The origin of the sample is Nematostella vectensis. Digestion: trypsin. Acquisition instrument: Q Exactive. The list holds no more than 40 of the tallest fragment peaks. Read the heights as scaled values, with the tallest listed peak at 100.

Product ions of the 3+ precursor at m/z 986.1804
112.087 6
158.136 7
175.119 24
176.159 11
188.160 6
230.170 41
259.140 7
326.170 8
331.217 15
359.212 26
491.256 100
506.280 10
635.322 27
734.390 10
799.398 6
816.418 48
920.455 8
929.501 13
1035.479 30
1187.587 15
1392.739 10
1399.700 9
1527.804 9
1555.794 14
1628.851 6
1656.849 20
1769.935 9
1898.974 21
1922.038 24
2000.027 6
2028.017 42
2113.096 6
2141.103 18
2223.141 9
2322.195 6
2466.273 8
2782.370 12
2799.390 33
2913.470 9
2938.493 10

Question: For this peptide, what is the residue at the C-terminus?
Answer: Arginine (R).

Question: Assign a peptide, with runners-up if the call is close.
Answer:
1) (+229.16)-EFEVGEDK(+229.16)YTIEEIPLDSGATR, firm

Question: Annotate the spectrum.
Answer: 175.119 is y(1); 491.256 is y(5); 816.418 is y(8); 929.501 is y(9); 1187.587 is y(11); 1922.038 is y(15); 2223.141 is y(18); 2322.195 is y(19); 359.212 is b(1); 506.280 is b(2); 635.322 is b(3); 734.390 is b(4); 920.455 is b(6); 1035.479 is b(7); 1392.739 is b(8); 1555.794 is b(9); 1656.849 is b(10); 1769.935 is b(11); 1898.974 is b(12); 2028.017 is b(13); 2141.103 is b(14); 2466.273 is b(17); 259.140 is y(2)-NH3; 799.398 is y(8)-NH3; 331.217 is a(1); 1527.804 is a(9); 1628.851 is a(10); 2000.027 is a(13); 2113.096 is a(14); 326.170 is int(PLD); 112.087 is Imm-R-NH3; 230.170 is cleaved tag